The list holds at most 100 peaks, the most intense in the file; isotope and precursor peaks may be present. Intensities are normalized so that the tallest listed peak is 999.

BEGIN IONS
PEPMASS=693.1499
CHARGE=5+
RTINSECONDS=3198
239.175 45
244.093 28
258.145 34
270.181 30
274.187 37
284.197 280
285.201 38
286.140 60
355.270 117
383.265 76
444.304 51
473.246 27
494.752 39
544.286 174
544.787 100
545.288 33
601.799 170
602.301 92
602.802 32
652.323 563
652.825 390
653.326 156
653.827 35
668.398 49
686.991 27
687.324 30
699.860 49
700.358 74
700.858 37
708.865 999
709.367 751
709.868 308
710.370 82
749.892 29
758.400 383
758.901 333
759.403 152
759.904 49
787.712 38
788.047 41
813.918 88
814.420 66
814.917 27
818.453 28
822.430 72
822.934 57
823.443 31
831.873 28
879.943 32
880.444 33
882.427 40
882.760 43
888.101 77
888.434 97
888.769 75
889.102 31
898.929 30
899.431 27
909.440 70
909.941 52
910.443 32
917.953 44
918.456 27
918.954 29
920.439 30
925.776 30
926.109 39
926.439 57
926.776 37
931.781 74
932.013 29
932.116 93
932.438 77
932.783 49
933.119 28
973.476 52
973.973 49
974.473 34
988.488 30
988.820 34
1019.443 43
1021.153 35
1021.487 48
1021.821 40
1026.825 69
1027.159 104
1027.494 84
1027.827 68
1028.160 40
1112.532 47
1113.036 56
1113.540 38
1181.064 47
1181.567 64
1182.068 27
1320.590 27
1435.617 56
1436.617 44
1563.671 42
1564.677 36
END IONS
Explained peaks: 444.304 = y3 +LRR | 988.488 = y7 | 494.752 = y7++ | 544.286 = y8++ +V | 601.799 = y9++ +D | 652.323 = y10++ +T | 708.865 = y11++ +L | 758.400 = y12++ +V | 822.430 = y13++ +Q | 879.943 = y14++ +D | 1112.532 = y18++ | 1181.064 = y19++ +H | 787.712 = y19+++ | 888.101 = y22+++ +TTV | 270.181 = b3 +LGV | 699.860 = y11-H2O++ | 700.358 = y11-NH3++ | 749.892 = y12-NH3++ | 813.918 = y13-NH3++ | 244.093 = int(DQ) | 544.787 = y8++ isotope | 545.288 = y8++ 2nd isotope | 602.301 = y9++ isotope | 602.802 = y9++ 2nd isotope | 652.825 = y10++ isotope | 653.326 = y10++ 2nd isotope | 653.827 = y10++ 3rd isotope | 700.858 = y11-NH3++ isotope | 709.367 = y11++ isotope | 709.868 = y11++ 2nd isotope | 710.370 = y11++ 3rd isotope | 758.901 = y12++ isotope | 759.403 = y12++ 2nd isotope | 759.904 = y12++ 3rd isotope | 788.047 = y19+++ isotope | 814.420 = y13-NH3++ isotope | 814.917 = y13-NH3++ 2nd isotope | 822.934 = y13++ isotope | 823.443 = y13++ 2nd isotope | 880.444 = y14++ isotope | 888.434 = y22+++ isotope | 888.769 = y22+++ 2nd isotope | 889.102 = y22+++ 3rd isotope | 1113.036 = y18++ isotope | 1113.540 = y18++ 2nd isotope | 1181.567 = y19++ isotope | 1182.068 = y19++ 2nd isotope
Leading candidate: LGVVNGLM[+15.9949]TTVHSYTNDQVLTDVYHEDLRR 0.99
Mods: oxidation on M8
Error: +2.5 ppm
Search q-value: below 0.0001
Source protein: Glyceraldehyde-3-phosphate dehydrogenase, plasmid (cbbGP, P50322)
Protein positions: 171-200
Organism: Cupriavidus necator
Neutral mass: 3460.713 Da
Order taken from the database: L1-V3, V4-M8, T9-V11, S13-N16, Y24-D27, L28-R30

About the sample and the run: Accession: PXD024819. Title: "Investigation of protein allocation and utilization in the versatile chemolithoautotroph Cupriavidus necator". The specimen is from Cupriavidus necator H16. Sample details: strain: H16 (DSM 428); genome: GCA_000009285.2; material: whole cells; setting: chemostat steady state; medium: minimal medium, ammonium limitation (fructose carbon source); dilution rate: 0.25 per hour. Cleaved with trypsin. The fragmentation method was HCD, and the measurements were made on Q Exactive HF.